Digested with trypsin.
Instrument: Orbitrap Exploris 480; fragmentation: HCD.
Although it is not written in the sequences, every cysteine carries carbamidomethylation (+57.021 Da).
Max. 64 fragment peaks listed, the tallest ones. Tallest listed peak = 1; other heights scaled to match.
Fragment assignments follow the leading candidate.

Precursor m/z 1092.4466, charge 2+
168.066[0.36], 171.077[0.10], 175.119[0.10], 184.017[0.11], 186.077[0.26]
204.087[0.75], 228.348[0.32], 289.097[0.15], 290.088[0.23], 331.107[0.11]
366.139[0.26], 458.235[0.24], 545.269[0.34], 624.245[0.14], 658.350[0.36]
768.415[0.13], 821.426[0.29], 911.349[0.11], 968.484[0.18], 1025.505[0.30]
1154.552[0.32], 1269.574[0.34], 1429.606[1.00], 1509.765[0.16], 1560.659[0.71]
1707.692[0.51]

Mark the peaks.
y1 +R (175.119) | y4 +GPE (458.235) | y5 +S (545.269) | y6 +L (658.350) | y8 +FY (968.484) | y9 +G (1025.505) | y10 +E (1154.552) | y11 +D (1269.574) | y12 +C (1429.606) | y13 +M (1560.659) | b5 (624.245) | b2-H2O (171.077) | b3-H2O (331.107) | internal CQ (289.097)

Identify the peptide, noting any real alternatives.
STCQFMCDEGFYLSGPER, 99%

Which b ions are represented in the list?
b5.

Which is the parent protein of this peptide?
P-selectin (Selp, Q01102), residues 472 to 489.

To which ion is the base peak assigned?
m/z: 1429.606 | Ion: y12 | Description: the last 12 residues (CDEGFYLSGPER), charge 1+

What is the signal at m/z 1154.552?
Ion: y10. m/z: 1154.552. Corresponds to the last 10 residues (EGFYLSGPER), charge 1+.